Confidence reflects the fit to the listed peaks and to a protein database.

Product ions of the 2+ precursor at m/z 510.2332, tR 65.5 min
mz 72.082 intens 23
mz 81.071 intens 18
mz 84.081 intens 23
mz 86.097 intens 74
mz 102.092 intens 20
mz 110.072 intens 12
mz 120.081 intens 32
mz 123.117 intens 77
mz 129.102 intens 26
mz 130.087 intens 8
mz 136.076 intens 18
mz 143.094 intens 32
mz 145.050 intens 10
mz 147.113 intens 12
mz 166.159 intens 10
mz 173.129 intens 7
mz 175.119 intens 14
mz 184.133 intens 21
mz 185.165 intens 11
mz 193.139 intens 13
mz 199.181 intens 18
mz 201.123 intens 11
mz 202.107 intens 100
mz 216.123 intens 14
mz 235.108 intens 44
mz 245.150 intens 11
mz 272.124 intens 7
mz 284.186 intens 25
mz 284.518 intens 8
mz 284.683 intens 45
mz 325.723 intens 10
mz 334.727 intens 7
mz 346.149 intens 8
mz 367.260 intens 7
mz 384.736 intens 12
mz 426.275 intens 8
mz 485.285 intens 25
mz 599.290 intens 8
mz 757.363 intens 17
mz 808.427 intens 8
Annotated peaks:
175.119: y1
599.290: y4
757.363: y6
235.108: a2
120.081: immonium F
136.076: immonium Y
Possible identities:
#1 DFSAYNFR (probable, 90%)
Elemental formula: C47H62N12O14 | Theoretical neutral mass: 1018.4508 Da | Protein match: Cathepsin O (Ctso, Q8BM88) | Organism: Mus musculus

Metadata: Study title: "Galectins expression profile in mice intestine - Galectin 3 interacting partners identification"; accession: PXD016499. Origin (species): Mus musculus. Sample conditions: strain: C57BL/6; material: jejunum enterocytes. For digestion, trypsin was used. The data were collected using HCD fragmentation.